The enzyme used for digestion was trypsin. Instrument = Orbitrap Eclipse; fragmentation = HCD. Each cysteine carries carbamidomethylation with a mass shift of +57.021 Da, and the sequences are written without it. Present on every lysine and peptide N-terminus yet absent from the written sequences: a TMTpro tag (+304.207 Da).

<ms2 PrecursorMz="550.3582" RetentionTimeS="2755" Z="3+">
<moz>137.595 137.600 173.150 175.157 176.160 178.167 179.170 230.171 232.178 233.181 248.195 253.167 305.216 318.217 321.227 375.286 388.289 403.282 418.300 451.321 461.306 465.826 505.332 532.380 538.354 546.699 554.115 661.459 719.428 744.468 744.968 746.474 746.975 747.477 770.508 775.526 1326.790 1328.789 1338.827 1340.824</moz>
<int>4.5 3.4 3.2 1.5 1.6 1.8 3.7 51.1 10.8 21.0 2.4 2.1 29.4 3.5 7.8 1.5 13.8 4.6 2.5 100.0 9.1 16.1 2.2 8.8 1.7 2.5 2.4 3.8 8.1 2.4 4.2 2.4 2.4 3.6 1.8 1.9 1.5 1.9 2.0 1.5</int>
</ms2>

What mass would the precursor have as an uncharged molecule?
It is 1648.053 Da, since (m/z − 1.00728) × 3 gives that value.

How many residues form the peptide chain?
9 residues long.

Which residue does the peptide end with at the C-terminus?
The residue is lysine (K).

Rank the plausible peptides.
LSVDLRPLK
ID confidence: secure

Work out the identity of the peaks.
305.216 cleaved tag, 418.300 b1, 451.321 y1, 465.826 y5 2+, 505.332 b2, 661.459 y3, 719.428 b4

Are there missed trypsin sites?
Missed sites: 0.

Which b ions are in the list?
b1, b2 and b4.